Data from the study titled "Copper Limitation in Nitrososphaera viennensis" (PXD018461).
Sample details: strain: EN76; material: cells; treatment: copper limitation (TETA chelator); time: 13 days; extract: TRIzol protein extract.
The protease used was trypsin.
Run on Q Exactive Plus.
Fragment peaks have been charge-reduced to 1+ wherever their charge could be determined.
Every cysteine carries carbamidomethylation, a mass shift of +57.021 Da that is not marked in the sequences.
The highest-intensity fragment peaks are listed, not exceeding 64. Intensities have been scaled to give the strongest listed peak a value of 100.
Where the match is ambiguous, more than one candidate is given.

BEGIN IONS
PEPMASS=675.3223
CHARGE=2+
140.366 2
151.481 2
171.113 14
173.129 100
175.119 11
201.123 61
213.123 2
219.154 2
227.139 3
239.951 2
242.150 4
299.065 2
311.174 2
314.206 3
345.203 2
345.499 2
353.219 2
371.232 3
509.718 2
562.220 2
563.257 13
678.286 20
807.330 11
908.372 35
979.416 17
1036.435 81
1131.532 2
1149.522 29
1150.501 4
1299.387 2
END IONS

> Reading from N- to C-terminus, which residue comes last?
Arginine (R)

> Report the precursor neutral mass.
By the relation M = (m/z − 1.00728) × 2, M is 1348.630 Da.

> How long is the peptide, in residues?
12 amino acid residues.

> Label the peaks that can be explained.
{"171.11": "internal LG", "173.13": "a2", "175.12": "y1", "201.12": "b2", "242.15": "internal LGA", "314.21": "b3", "353.22": "b4-H2O", "371.23": "b4", "509.72": "y9-H2O++", "563.26": "y4", "678.29": "y5", "807.33": "y6", "908.37": "y7", "979.42": "y8", "1036.44": "y9", "1149.52": "y10"}

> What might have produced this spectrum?
SILGATEDECVR
Match confidence: 0.99

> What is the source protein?
Acetyl-CoA synthetase (ADP-forming) (NVIE_024650, A0A060HJJ1), residues 506 to 517.

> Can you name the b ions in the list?
b2, b3 and b4.